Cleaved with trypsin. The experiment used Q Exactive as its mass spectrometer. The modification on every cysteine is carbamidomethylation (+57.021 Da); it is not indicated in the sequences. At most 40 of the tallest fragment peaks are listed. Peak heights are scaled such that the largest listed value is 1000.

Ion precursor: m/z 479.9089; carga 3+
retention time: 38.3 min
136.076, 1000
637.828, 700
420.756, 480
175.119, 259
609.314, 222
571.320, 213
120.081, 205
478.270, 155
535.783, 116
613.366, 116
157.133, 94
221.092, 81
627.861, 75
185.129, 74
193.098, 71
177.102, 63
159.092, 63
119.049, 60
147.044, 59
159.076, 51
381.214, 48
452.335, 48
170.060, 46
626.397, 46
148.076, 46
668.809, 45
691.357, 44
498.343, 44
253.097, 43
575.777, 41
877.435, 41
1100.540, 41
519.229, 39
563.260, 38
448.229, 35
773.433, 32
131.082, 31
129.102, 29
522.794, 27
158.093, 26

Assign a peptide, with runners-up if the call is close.
  YGFDDARPVLER	near certain

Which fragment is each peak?
| m/z | ion |
|---|---|
| 175.119 | y1 +R |
| 613.366 | y5 |
| 420.756 | y7++ +AR |
| 478.270 | y8++ +D |
| 535.783 | y9++ +D |
| 609.314 | y10++ +F |
| 637.828 | y11++ +G |
| 221.092 | b2 +YG |
| 158.093 | y1-NH3 |
| 193.098 | a2 |
| 120.081 | F immonium |
| 136.076 | Y immonium |

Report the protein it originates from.
Chorismate synthase (aroC, Q0RF70), residues 124 to 135.

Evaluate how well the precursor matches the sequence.
Since the calculated m/z is 479.9089, the error works out to 0.0 ppm.